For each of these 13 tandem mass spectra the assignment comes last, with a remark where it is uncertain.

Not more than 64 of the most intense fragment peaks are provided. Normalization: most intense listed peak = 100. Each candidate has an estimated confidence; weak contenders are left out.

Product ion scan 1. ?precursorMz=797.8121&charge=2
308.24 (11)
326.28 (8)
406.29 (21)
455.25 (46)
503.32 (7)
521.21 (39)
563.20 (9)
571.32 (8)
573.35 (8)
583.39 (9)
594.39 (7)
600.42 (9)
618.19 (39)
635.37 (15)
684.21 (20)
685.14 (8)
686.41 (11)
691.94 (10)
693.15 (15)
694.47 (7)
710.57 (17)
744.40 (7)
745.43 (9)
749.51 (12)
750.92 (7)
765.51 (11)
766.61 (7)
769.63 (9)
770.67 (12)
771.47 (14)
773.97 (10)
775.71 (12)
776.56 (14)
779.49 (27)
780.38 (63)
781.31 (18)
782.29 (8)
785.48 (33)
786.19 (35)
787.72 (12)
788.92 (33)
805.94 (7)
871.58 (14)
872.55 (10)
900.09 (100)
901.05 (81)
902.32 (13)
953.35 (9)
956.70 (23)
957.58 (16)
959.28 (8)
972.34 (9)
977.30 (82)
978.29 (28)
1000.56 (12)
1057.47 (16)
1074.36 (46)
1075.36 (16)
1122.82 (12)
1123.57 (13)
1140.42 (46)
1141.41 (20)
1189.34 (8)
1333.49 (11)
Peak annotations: -
Proposed peptide: unassigned

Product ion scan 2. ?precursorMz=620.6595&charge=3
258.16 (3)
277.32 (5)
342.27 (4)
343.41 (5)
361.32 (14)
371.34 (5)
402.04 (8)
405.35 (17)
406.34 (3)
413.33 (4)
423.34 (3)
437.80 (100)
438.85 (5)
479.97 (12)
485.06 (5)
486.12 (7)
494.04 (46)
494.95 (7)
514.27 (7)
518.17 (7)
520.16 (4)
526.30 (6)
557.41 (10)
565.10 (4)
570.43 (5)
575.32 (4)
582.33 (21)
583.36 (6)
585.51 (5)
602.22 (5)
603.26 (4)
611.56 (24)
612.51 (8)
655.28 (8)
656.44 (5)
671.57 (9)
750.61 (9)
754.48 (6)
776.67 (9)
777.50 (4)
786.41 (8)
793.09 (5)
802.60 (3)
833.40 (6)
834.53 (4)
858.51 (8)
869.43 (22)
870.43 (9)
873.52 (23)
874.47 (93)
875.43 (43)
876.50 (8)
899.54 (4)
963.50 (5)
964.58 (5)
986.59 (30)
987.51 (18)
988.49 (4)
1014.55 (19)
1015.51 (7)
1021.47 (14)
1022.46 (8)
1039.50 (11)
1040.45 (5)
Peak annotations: -
Proposed peptide: no peptide assigned

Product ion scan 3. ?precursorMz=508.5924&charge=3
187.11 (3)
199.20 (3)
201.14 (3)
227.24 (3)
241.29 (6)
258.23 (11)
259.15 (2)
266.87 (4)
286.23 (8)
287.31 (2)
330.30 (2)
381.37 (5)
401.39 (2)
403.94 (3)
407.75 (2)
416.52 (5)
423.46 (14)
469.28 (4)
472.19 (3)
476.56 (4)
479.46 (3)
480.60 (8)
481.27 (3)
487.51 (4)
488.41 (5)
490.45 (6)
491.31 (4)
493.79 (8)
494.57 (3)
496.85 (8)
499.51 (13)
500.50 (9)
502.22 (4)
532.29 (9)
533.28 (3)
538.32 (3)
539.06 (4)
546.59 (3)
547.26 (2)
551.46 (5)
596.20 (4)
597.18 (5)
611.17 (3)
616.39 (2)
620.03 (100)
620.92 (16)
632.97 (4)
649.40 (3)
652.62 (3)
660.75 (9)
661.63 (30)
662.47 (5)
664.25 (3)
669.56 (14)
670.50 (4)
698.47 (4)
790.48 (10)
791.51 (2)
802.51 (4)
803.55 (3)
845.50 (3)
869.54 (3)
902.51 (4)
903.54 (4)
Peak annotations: 620.03: y10++ | 669.56: y11++ | 258.23: a2 | 532.29: y4 | 286.23: b2 | 533.28: y4 M+1
Proposed peptide: WVYDENGKPIFR (confidence 0.90)
Molecular formula: C72H102N18O19

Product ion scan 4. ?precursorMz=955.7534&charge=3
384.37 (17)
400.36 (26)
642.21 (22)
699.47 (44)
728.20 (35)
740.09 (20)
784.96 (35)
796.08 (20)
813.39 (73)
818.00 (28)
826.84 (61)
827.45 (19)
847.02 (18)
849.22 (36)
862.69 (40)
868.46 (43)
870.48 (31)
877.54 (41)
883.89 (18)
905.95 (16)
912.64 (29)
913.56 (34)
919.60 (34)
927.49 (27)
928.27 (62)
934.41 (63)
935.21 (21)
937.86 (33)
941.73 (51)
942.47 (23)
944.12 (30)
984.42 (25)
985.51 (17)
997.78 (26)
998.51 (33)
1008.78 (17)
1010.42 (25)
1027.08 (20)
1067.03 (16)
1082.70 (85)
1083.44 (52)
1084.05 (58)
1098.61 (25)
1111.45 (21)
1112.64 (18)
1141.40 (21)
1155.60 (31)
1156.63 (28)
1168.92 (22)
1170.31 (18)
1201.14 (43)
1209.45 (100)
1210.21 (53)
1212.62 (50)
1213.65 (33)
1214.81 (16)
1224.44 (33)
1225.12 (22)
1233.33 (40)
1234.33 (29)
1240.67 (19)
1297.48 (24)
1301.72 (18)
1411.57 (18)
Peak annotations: -
Proposed peptide: none found

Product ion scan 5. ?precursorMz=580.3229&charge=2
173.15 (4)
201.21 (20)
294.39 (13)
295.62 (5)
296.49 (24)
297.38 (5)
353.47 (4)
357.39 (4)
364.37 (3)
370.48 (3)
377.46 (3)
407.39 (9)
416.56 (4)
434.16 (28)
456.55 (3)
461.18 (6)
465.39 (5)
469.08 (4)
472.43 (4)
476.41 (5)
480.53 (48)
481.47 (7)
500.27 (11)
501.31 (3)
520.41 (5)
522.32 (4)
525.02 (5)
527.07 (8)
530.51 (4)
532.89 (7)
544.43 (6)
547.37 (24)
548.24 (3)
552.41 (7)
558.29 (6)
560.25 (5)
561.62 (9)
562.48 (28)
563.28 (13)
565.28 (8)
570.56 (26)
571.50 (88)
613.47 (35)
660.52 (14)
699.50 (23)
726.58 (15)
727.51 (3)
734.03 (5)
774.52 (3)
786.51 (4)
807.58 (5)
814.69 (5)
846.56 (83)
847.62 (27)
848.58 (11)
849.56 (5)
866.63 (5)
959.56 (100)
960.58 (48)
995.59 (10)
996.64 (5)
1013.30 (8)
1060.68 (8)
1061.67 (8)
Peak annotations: -
Proposed peptide: none found

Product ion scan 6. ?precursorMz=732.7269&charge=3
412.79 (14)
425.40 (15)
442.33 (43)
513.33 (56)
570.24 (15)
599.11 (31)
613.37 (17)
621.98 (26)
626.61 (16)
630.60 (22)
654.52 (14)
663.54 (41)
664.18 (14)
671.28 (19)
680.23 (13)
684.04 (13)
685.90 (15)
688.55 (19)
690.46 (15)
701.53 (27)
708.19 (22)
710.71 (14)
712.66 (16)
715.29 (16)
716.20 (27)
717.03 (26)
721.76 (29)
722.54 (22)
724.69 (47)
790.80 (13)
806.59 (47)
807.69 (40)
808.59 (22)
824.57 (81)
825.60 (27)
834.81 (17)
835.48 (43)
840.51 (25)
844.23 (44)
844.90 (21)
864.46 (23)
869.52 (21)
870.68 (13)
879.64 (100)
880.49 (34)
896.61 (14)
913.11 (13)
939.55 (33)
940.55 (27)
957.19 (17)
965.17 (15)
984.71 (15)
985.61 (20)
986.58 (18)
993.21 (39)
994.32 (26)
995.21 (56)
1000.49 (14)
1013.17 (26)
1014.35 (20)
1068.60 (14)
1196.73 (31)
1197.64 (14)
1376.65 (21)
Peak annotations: -
Proposed peptide: not identified

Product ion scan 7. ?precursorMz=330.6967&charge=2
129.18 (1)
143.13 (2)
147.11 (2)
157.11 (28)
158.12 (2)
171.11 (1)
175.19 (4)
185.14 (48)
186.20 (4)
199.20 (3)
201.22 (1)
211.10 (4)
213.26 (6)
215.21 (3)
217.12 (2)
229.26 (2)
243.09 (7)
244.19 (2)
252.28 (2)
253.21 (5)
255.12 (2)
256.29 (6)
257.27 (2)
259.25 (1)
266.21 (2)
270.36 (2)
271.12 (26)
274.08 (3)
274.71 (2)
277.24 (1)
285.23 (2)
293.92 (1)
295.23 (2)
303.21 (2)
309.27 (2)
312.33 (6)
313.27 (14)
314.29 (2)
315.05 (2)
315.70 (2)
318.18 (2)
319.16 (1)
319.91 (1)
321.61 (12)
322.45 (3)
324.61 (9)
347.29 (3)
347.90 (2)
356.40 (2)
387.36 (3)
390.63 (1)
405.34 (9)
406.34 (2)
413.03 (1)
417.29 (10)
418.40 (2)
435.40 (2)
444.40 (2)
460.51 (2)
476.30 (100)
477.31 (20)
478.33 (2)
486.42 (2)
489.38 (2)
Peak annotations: -
Proposed peptide: no confident match

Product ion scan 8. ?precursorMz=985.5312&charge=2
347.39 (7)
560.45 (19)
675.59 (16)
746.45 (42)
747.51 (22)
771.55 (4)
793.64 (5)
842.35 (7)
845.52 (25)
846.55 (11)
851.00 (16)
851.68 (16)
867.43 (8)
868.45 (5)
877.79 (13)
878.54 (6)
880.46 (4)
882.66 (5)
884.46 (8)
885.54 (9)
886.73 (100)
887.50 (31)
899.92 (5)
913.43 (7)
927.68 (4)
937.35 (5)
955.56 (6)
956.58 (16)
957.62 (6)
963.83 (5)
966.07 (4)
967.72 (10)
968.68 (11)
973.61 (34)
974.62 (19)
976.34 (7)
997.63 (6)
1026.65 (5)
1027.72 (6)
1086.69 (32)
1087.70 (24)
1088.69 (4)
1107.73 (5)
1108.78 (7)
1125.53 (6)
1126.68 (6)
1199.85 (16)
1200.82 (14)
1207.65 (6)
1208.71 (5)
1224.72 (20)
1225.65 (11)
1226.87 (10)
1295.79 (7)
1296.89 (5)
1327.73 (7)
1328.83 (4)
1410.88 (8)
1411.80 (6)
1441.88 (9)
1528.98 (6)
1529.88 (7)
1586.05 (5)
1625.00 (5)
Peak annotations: 973.61: y8 | 1086.69: y9 | 845.52: y7 | 1087.70: y9 M+1 | 974.62: y8 M+1 | 956.58: y8-NH3 | 1199.85: y10 | 1200.82: y10 M+1 | 846.55: y7 M+1 | 867.43: b8-NH3 | 884.46: b8 | 1327.73: y11 | 1108.78: b10-NH3 | 955.56: y8-H2O | 957.62: y8-NH3 M+1 | 1125.53: b10 | 997.63: b9 | 868.45: b8-NH3 M+1 | 1107.73: b10-H2O | 771.55: b7 | 1328.83: y11 M+1
Proposed peptide: DKAEAQQLIKDQEVLNK (confidence 0.90)
Molecular formula: C84H144N24O30

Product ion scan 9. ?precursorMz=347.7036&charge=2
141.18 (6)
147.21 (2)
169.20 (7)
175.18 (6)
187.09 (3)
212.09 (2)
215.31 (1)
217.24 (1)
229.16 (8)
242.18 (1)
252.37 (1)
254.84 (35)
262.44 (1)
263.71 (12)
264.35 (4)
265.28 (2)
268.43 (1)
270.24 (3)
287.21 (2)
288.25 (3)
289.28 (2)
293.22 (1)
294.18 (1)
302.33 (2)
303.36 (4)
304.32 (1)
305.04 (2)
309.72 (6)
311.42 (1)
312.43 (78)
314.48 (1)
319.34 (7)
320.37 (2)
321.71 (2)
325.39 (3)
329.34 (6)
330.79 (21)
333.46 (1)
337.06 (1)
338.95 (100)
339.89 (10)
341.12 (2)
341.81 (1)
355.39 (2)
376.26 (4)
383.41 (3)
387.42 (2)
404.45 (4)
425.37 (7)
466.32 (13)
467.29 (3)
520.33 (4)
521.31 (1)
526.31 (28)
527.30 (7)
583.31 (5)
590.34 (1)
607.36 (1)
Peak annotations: -
Proposed peptide: no confident match

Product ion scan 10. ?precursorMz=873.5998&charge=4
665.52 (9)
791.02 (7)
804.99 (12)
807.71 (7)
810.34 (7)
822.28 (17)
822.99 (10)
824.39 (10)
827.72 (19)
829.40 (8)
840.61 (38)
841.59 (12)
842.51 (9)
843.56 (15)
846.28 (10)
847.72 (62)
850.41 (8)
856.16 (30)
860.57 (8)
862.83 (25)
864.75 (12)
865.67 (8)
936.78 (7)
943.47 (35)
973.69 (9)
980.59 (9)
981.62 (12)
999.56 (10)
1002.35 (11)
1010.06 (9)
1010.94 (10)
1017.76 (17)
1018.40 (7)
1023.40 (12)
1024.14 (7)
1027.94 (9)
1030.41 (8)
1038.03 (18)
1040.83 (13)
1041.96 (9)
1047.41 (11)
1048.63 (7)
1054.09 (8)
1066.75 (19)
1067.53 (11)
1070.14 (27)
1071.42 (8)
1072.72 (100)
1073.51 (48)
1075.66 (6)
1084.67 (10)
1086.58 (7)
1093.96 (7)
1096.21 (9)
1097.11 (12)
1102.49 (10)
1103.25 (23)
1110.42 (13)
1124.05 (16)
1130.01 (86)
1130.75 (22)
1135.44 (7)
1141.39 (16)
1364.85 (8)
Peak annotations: -
Proposed peptide: no peptide assigned

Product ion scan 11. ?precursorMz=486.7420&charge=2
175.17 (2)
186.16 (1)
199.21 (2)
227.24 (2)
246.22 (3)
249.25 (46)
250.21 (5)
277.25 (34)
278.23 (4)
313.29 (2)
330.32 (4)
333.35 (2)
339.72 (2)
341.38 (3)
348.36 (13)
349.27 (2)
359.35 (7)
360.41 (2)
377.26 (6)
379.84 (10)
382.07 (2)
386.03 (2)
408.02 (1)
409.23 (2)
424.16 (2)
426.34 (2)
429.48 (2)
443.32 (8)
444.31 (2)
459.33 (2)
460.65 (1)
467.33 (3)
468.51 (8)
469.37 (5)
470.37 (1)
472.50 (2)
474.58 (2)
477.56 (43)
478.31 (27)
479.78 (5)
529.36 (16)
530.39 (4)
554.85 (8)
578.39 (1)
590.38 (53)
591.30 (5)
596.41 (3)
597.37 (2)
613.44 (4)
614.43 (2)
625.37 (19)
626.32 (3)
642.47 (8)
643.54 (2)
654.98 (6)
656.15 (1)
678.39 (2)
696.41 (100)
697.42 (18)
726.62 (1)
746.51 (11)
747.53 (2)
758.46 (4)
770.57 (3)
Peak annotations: 696.41: y6 | 249.25: a2 | 477.56: precursor-H2O++ | 277.25: b2 | 625.37: y5 | 697.42: y6 M+1 | 348.36: b3 | 377.26: y3 | 330.32: b3-H2O | 596.41: b5 | 467.33: a4 | 626.32: y5 M+1 | 678.39: y6-H2O
Proposed peptide: YIAFTSDR (confidence 0.75)

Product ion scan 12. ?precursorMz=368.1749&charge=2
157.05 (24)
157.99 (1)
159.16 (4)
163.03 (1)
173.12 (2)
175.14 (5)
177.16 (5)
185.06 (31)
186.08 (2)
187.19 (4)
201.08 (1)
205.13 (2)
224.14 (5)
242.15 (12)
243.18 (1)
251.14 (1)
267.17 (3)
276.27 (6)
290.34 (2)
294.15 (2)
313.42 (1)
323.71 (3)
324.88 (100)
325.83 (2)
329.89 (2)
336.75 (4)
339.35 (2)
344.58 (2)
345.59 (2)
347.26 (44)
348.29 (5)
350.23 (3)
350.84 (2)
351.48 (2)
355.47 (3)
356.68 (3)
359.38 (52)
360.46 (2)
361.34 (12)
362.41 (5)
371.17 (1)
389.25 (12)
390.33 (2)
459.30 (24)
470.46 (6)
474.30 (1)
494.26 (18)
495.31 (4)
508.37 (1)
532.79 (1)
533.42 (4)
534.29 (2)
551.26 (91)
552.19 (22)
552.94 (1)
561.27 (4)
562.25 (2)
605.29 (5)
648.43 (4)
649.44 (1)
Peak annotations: 324.88: y6++ | 551.26: y5 | 359.38: precursor-H2O++ | 347.26: y3 | 185.06: b2 | 157.05: a2 or y1-H2O | 552.19: y5 M+1 | 494.26: y4 | 389.25: b4 | 242.15: b3 | 175.14: y1 | 224.14: b3-H2O | 561.27: b6 | 495.31: y4 M+1 | 648.43: y6 | 562.25: b6 M+1 | 390.33: b4 M+1 | 649.44: y6 M+1
Proposed peptide: SPGFGDR (confidence 0.95)
Molecular formula: C31H46N10O11

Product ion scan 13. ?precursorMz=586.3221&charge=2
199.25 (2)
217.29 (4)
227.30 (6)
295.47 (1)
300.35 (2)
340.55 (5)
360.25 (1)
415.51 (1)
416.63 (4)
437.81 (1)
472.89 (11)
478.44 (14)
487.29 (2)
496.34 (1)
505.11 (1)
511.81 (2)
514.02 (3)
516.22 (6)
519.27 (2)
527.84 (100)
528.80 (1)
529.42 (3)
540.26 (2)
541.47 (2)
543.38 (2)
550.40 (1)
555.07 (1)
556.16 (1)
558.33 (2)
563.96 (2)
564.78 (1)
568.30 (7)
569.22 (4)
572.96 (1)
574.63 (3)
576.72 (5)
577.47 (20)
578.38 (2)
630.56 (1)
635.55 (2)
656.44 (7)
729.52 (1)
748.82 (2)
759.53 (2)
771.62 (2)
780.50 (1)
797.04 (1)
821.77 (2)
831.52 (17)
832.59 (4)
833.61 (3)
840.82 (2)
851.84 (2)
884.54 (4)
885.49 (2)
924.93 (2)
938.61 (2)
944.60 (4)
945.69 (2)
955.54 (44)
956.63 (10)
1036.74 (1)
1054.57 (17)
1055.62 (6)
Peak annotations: 955.54: b8 | 577.47: precursor-H2O++ | 1054.57: b9 | 956.63: b8 M+1 | 656.44: b5 | 1055.62: b9 M+1 | 516.22: y5 | 217.29: y2 | 884.54: b7 | 199.25: y2-H2O | 759.53: y7 | 300.35: b2 | 885.49: b7 M+1
Proposed peptide: LWIDQDLAVV (confidence 0.95)
Molecular formula: C55H86N12O16

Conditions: The study's record names Bathymodiolus thermophilus and Bathymodiolus azoricus. Recorded for this sample: material: gill tissue. Enzyme: trypsin. Fragments were measured at unit resolution, so match them within 0.5 m/z.